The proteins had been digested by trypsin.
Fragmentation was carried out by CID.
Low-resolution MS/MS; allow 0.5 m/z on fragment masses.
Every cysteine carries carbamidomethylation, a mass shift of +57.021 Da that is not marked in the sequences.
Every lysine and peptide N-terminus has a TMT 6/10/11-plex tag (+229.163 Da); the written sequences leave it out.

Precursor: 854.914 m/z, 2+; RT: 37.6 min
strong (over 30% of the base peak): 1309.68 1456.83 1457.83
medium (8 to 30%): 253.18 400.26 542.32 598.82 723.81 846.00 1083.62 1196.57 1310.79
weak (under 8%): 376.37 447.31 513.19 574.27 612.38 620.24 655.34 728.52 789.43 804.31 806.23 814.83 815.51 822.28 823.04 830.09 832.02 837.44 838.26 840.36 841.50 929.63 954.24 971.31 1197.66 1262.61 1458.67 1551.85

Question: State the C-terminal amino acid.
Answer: H, histidine.

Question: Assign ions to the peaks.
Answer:
  253.18 y2
  400.26 y3
  513.19 y4
  620.24 b3
  822.28 b5-18
  840.36 b5
  846.00 precursor-18^2
  1083.62 b7
  1196.57 b8
  1197.66 b8 M+1
  1309.68 b9
  1310.79 b9 M+1
  1456.83 b10
  1457.83 b10 M+1

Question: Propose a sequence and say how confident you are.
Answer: TCEGYNEIIFPH
Confidence: 99%

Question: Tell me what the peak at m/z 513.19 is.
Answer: m/z 513.19 is due to y4, that is, the last 4 residues (IFPH), charge 1+.